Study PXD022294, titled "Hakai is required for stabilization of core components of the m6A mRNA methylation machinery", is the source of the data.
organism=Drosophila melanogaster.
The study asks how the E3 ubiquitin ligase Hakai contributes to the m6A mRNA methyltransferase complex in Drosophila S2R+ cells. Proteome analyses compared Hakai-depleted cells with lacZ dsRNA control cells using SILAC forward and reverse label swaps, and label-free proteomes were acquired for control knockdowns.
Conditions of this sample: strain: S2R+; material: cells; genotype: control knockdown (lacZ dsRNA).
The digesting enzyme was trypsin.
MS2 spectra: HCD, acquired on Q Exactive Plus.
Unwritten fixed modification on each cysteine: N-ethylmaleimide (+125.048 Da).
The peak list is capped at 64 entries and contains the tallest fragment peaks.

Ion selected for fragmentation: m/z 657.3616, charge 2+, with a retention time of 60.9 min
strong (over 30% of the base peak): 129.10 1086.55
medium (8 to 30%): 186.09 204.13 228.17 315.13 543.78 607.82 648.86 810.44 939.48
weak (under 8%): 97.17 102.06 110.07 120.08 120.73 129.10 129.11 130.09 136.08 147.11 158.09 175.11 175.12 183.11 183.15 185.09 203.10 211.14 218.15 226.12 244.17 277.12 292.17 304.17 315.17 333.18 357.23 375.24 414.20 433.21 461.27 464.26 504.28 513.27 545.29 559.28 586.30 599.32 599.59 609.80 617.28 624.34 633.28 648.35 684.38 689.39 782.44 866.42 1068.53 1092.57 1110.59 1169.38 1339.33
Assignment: VKFESVYKEGK
Assignment confidence: 99%
Close rivals: nothing close
Mods: none
Chemical formula: C61H96N14O18
Share of listed intensity explained: 70%
Source protein: 60S ribosomal protein L27 (RpL27, Q9VBN5)
Order taken from the database: S5-V6
Annotation: [(102.06, "immonium E"), (120.08, "immonium F"), (129.10, "y1-H2O"), (130.09, "y1-NH3"), (136.08, "immonium Y"), (147.11, "y1"), (204.13, "y2"), (211.14, "b2-NH3"), (228.17, "b2"), (277.12, "internal FE"), (292.17, "internal YK"), (315.17, "y3-H2O"), (333.18, "y3"), (357.23, "b3-H2O"), (375.24, "b3"), (461.27, "y4"), (504.28, "b4"), (543.78, "y9++"), (607.82, "y10++"), (624.34, "y5"), (648.35, "parent-H2O++"), (648.86, "parent-H2O++ isotope"), (810.44, "y7"), (939.48, "y8"), (1068.53, "y9-H2O"), (1086.55, "y9"), (1092.57, "b9-H2O"), (1110.59, "b9")]